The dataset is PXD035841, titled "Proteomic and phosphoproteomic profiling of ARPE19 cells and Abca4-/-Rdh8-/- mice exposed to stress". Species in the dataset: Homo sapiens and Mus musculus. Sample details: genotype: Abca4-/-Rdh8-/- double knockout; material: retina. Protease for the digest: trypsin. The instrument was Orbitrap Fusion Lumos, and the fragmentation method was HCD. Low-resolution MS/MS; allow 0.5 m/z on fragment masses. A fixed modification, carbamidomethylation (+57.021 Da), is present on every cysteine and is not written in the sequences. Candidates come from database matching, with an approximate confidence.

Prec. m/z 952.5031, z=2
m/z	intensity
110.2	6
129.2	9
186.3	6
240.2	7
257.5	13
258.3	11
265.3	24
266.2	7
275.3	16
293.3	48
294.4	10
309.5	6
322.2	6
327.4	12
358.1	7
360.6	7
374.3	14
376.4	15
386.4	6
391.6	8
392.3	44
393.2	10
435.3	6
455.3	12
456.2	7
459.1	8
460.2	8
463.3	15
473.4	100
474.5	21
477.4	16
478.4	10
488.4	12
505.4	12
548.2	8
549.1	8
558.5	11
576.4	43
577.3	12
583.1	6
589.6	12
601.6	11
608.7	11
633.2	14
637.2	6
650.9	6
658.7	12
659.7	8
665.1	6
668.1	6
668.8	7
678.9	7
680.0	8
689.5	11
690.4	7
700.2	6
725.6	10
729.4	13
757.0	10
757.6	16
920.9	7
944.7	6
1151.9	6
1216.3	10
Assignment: EYVIALHM[Oxidation]TTAGKPTQK
Confidence: 99%
Calculated monoisotopic mass: 1902.9873 Da; Precursor error: +2.3 ppm; Matched intensity: 59%; Bond coverage: 9 of 16; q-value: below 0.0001; Organism: Mus musculus; Neutral mass: 1902.992 Da; Order not shown by the fragments: E1-Y2, H7-A11, T15-K17
Annotated peaks:
110.2	6	imm. H
129.2	9	y1-H2O
186.3	6	unassigned
240.2	7	unassigned
257.5	13	unassigned
258.3	11	y2-NH3
265.3	24	a2
266.2	7	unassigned
275.3	16	y2 or b2-H2O
293.3	48	b2
294.4	10	unassigned
309.5	6	unassigned
322.2	6	unassigned
327.4	12	unassigned
358.1	7	unassigned
360.6	7	unassigned
374.3	14	b3-H2O
376.4	15	y3
386.4	6	unassigned
391.6	8	unassigned
392.3	44	b3
393.2	10	b3 M+1
435.3	6	unassigned
455.3	12	y4-H2O
456.2	7	unassigned
459.1	8	unassigned
460.2	8	unassigned
463.3	15	unassigned
473.4	100	y4
474.5	21	y4 M+1
477.4	16	a4
478.4	10	unassigned
488.4	12	b4-NH3
505.4	12	b4
548.2	8	unassigned
549.1	8	unassigned
558.5	11	b5-H2O
576.4	43	b5
577.3	12	b5 M+1
583.1	6	unassigned
589.6	12	unassigned
601.6	11	y5
608.7	11	y11^2+
633.2	14	unassigned
637.2	6	unassigned
650.9	6	unassigned
658.7	12	y6
659.7	8	unassigned
665.1	6	y12^2+
668.1	6	unassigned
668.8	7	unassigned
678.9	7	unassigned
680.0	8	unassigned
689.5	11	b6
690.4	7	unassigned
700.2	6	unassigned
725.6	10	unassigned
729.4	13	unassigned
757.0	10	unassigned
757.6	16	unassigned
920.9	7	unassigned
944.7	6	unassigned
1151.9	6	unassigned
1216.3	10	unassigned